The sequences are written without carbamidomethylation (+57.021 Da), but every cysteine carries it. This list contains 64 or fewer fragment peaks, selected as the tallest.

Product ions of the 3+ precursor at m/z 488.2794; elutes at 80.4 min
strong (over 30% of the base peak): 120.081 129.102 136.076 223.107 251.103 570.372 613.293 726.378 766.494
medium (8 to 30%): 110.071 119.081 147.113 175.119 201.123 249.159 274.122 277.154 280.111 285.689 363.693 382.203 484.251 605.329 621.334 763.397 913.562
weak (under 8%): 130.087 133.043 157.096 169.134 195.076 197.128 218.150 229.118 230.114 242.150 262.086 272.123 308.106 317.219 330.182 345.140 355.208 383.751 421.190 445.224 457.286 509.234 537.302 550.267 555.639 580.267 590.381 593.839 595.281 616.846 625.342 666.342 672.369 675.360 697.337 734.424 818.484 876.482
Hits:
1. IYLCFPVPAVKR (99%)
Calculated mass: 1461.8166 Da
Precursor mass error: -0.2 ppm
Matched intensity: 32%
Bonds covered: 6 of 11
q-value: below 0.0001
Neutral mass: 1461.816 Da
Stretches of unproven order: I1-Y2, P6-V7, P8-K11
Annotation: 570.372 y5+, 766.494 y7+, 136.076 imm Y, 120.081 imm F, 249.159 a2+, 285.689 y5++, 277.154 b2+, 175.119 y1+, 913.562 y8+, 697.337 b5+, 457.286 y8++, 133.043 imm C(cam), 537.302 y9++, 383.751 y7++, 550.267 b4+, 421.190 internal LCF, 593.839 y10++
Looks chimeric with: TQDIKLPSFDGLK (3+), giving 147.113 y1+, 230.114 b2+, 317.219 y3+, 345.140 b3+, 666.342 y6+, 763.397 y7+, 876.482 y8+

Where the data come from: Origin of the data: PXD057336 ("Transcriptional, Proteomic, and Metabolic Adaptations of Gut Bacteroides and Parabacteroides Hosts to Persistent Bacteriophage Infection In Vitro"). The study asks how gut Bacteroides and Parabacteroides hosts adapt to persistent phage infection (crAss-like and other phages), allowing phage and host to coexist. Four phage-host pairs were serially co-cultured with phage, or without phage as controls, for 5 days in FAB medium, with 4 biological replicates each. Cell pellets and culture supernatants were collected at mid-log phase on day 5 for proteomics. The proteins underwent trypsin digestion. Instrument: Orbitrap Exploris 480, HCD.